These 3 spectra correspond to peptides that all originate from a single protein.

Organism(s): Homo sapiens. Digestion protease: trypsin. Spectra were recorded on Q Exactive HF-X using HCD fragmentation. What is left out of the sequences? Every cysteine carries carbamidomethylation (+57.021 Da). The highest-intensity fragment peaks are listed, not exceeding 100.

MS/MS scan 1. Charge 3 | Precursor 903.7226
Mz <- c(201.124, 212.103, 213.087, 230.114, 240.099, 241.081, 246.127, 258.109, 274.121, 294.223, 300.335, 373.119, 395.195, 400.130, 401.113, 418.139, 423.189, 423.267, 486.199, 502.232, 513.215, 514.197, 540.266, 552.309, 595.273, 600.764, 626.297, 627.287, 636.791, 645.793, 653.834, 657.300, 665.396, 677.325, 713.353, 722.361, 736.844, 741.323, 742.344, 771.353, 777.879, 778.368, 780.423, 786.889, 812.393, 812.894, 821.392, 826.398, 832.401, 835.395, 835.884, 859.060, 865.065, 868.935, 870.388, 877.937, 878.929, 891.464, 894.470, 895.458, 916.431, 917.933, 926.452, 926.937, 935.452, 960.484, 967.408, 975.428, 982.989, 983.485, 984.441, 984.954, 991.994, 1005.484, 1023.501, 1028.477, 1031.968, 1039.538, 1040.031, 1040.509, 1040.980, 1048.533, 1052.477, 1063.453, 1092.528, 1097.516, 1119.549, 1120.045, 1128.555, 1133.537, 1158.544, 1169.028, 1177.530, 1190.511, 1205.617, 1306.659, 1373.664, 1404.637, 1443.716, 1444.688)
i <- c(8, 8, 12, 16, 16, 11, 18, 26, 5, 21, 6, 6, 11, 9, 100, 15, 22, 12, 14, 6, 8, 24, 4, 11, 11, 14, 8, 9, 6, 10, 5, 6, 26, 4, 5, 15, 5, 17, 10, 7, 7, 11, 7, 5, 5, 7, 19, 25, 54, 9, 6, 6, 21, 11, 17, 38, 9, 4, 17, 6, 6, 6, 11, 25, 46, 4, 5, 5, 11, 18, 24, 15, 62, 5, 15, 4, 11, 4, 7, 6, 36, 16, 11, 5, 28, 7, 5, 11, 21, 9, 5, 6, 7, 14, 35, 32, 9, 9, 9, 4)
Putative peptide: QECILDIS[+79.9663]EHTLS[+79.9663]ENDLEELR[+6.0201] (99%)
Peak labels:
- y2, 294.223
- y3, 423.267
- y4, 552.309
- y5, 665.396
- y6, 780.423
- y7, 894.470
- y8, 1023.501
- y9, 1190.511
- y11, 1404.637
- y12++, 771.353
- y13++, 835.884
- b2, 258.109
- b3, 418.139
- y8-H2O, 1005.484
- y9-H3PO4, 1092.528
- y10-H3PO4, 1205.617
- y11-H3PO4, 1306.659
- y11-H3PO4++, 653.834
- y12-H3PO4, 1443.716
- y12-H3PO4++, 722.361
- y13-H3PO4++, 786.889
- y14-H3PO4++, 870.388
- y15-H3PO4++, 926.937
- y15-NH3++, 967.408
- y16-H3PO4++, 984.441
- y17-H3PO4++, 1040.980
- y18-H3PO4++, 1097.516
- y19-H3PO4++, 1177.530
- b2-H2O, 240.099
- b2-NH3, 241.081
- b3-H2O, 400.130
- b3-NH3, 401.113
- b4-H2O, 513.215
- b4-NH3, 514.197
- b5-H2O, 626.297
- b5-NH3, 627.287
- b6-H2O, 741.323
- a2, 230.114
- int CI-CO, 246.127
- int CI, 274.121
- int CILD, 502.232

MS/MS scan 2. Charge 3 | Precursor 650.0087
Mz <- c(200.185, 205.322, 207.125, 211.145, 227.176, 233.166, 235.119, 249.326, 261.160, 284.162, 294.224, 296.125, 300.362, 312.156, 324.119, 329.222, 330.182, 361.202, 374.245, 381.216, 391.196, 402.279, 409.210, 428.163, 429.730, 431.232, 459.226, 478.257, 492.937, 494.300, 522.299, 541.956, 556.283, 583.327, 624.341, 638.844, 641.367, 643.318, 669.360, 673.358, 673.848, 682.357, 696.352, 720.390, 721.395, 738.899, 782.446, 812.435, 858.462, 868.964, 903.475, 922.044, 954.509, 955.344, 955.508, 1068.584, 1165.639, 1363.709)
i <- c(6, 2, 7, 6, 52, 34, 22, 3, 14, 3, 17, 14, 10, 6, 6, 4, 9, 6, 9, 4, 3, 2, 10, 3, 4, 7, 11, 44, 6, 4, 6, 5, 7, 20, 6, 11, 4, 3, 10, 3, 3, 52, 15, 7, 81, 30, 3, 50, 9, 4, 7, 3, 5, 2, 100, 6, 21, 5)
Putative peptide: LLFIS[+79.9663]EPIPHPSNELR[+6.0201] (99%)
Peak labels:
- y2, 294.224
- y5, 624.341
- y6, 721.395
- y6++, 361.202
- y7, 858.462
- y7++, 429.730
- y8, 955.508
- y8++, 478.257
- y9, 1068.584
- y10, 1165.639
- y10++, 583.327
- b2, 227.176
- b3, 374.245
- y11-H2O++, 638.844
- y12-H3PO4, 1363.709
- y12-H3PO4++, 682.357
- y13-H3PO4++, 738.899
- y14-H3PO4++, 812.435
- b7-H3PO4, 782.446
- int PH-CO, 207.125
- int PI, 211.145
- int LF-CO, 233.166
- int PH, 235.119
- int LF, 261.160

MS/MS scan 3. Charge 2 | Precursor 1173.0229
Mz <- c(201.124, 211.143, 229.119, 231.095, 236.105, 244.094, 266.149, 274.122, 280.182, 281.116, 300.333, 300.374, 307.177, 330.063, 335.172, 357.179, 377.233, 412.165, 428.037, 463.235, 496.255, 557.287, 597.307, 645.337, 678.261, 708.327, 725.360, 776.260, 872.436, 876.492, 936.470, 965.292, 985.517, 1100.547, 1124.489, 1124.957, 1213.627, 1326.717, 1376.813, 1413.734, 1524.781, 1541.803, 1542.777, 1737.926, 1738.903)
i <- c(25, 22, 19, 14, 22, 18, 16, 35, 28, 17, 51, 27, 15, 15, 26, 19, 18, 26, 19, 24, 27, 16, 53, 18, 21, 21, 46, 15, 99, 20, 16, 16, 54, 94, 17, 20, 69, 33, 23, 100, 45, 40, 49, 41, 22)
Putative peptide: ICS[+79.9663]S[+79.9663]PVQSLLDLFQTSEEK[+4.0251] (99%)
Peak labels:
- y2, 280.182
- y4, 496.255
- y5, 597.307
- y6, 725.360
- y7, 872.436
- y8, 985.517
- y9, 1100.547
- y10, 1213.627
- y11, 1326.717
- y12, 1413.734
- y13, 1541.803
- y15, 1737.926
- b2, 274.122
- y6-NH3, 708.327
- y13-NH3, 1524.781
- int SL, 201.124
- int LD, 229.119

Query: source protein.
Protein DBF4 homolog A (DBF4, Q9UBU7).

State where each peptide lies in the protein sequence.
LLFISEPIPHPSNELR (409-424), QECILDISEHTLSENDLEELR (458-478), ICSSPVQSLLDLFQTSEEK (610-628).

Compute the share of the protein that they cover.
Sequence coverage is 8% (56 of 674 residues).